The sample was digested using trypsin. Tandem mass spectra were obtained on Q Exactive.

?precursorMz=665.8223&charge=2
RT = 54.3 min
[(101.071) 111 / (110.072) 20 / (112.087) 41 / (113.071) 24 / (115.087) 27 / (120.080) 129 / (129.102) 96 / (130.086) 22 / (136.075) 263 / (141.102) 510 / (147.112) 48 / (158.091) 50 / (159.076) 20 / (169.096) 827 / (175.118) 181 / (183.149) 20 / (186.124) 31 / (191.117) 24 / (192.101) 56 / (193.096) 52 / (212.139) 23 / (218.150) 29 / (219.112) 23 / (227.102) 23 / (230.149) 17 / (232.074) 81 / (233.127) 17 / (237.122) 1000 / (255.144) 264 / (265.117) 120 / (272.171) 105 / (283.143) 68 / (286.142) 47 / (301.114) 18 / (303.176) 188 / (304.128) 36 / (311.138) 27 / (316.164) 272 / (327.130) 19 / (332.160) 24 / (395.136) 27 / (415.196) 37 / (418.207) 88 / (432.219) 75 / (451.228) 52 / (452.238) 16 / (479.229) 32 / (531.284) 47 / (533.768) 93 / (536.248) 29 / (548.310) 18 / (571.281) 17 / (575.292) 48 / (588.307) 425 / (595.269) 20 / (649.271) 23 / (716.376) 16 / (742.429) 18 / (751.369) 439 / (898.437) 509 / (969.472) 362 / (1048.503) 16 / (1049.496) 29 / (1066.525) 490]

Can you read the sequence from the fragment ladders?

The uncharged mass of the precursor at m/z 665.8223 (2+) is 1329.630 Da.

In the y series, reading runs from the C-terminus and begins at water plus a proton (19.018):
y1 175.118: +156.100 = R
y(n) 303.176: +128.058 = tentatively Q, or A + G, order unknown
y(n) 432.219: +129.043 = E
y(n) 531.284: +99.065 = V
y(n) 588.307: +57.023 = G
y(n) 751.369: +163.062 = Y
y(n) 898.437: +147.068 = F
y(n) 969.472: +71.035 = A
y(n) 1066.525: +97.053 = P
From the end of the y ladder to the whole peptide (MH+): 264.11 = tentatively T + Y, order unknown

Sequence with mass gaps: (264.11 Da)PAFYGVE(128.058 Da)R.

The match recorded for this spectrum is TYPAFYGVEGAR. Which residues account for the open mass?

- TY: calculated 264.111, observed 264.11
- GA: calculated 128.059, observed 128.058
Calculated mass 1329.635 Da; observed 1329.630 Da.

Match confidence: 99%
Fragment assignments:
- y1, 175.118
- y3, 303.176
- y4, 432.219
- y5, 531.284
- y6, 588.307
- y7, 751.369
- y8, 898.437
- y9, 969.472
- y10, 1066.525
- y10²⁺, 533.768
- b2, 265.117
- y1-NH3, 158.091
- y6-NH3, 571.281
- y6-NH3²⁺, 286.142
- y10-NH3, 1049.496
- b4-H2O, 415.196
- a2, 237.122
- int. PA-CO, 141.102
- int. PA, 169.096
- int. AF-CO, 191.117
- int. AF, 219.112
- int. FY-CO, 283.143
- int. FY, 311.138
- int. PAF, 316.164
- int. YPA, 332.160
- int. YPAF, 479.229
- int. PAFYG, 536.248
- imm R-NH3, 112.087
- imm F, 120.080
- imm Y, 136.075